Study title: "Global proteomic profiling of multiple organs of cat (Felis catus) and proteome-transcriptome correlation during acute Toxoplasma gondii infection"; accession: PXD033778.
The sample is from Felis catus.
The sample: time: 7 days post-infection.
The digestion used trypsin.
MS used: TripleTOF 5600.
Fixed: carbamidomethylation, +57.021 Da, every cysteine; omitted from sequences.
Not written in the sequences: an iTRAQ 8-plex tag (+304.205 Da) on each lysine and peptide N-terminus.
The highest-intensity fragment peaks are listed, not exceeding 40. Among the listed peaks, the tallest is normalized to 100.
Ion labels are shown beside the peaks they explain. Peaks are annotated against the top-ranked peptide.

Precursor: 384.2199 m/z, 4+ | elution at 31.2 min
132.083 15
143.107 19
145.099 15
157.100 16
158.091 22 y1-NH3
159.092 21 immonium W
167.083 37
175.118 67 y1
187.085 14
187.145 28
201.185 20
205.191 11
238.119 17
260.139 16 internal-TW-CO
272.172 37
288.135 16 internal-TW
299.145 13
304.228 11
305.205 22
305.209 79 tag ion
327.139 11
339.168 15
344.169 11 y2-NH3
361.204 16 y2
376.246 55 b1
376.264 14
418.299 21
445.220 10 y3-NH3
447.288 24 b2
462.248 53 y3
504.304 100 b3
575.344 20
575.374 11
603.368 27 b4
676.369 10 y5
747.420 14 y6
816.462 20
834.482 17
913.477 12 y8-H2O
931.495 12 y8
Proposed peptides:
1. AAGVPSATITWR - confident
Mods: only the fixed ones; Chemical formula: C62[13C]7H112N19[15N]O19; Precursor mass error: -7.3 ppm; Share of listed intensity explained: 58%; Backbone bonds with an ion: 9 of 11; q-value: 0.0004; Organism: Felis catus